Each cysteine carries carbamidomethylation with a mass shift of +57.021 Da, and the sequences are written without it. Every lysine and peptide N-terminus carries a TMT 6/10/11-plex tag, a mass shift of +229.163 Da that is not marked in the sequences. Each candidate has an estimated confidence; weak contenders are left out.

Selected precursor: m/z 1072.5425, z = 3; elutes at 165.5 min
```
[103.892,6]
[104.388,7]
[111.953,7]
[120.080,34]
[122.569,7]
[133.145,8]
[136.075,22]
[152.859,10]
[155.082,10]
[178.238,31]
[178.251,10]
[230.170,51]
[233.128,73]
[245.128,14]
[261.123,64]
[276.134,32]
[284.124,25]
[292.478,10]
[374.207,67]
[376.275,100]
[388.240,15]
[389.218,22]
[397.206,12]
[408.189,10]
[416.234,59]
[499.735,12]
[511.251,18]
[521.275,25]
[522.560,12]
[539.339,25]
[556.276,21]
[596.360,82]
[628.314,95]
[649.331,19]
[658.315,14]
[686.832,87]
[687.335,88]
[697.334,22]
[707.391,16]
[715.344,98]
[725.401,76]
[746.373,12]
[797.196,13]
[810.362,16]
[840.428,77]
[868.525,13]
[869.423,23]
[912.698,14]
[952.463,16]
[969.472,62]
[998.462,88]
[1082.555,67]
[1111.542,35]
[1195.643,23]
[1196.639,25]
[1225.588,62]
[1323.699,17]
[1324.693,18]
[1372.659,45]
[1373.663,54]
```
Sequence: GEPDSPGELNFPYLFQLLEDEGYK
Reliability: 0.99
Formula: C143[13C]8H221N29[15N]2O46
Precursor error: -1.8 ppm
Share of listed intensity explained: 81%
Bonds covered: 17 of 23
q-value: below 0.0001
Protein's organism: Felis catus
Order not fixed by the main ion series: G1-E2, P3-D4, P6-G7, P12-F15
Annotated peaks: imm(F) (120.080), imm(Y) (136.075), int(PG) (155.082), tag ion (230.170), int(PY-CO) (233.128), int(FP) (245.128), int(PY) (261.123), int(FQ) (276.134), int(PGE) (284.124), int(PYL) (374.207), y1 (376.275), a2 (388.240), int(LFQ) (389.218), int(PGEL) (397.206), int(FPY) (408.189), b2 (416.234), int(PGELN) (511.251), int(FPYL) (521.275), y2 (539.339), y3 (596.360), b4 (628.314), int(PYLFQ) (649.331), int(PGELNF) (658.315), b5-H2O (697.334), y4-H2O (707.391), b5 (715.344), y4 (725.401), y5 (840.428), b7 (869.423), y6 (969.472), b8 (998.462), y7 (1082.555), b9 (1111.542), y8 (1195.643), y8 iso1 (1196.639), b10 (1225.588), y9 (1323.699), y9 iso1 (1324.693), b11 (1372.659), b11 iso1 (1373.663)

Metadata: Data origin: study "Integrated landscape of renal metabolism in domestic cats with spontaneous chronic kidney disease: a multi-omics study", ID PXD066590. Sample: Felis catus. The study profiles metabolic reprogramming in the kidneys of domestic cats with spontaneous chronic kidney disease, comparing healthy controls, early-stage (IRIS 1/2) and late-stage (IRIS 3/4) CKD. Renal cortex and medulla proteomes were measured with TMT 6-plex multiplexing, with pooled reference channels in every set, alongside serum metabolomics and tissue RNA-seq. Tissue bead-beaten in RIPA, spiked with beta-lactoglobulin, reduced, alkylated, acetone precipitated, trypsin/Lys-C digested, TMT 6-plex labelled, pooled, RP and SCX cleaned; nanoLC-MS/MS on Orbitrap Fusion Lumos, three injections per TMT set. Recorded for this sample: material: kidney cortex. The sample was digested using trypsin. Mass spectrometer: Orbitrap Fusion Lumos.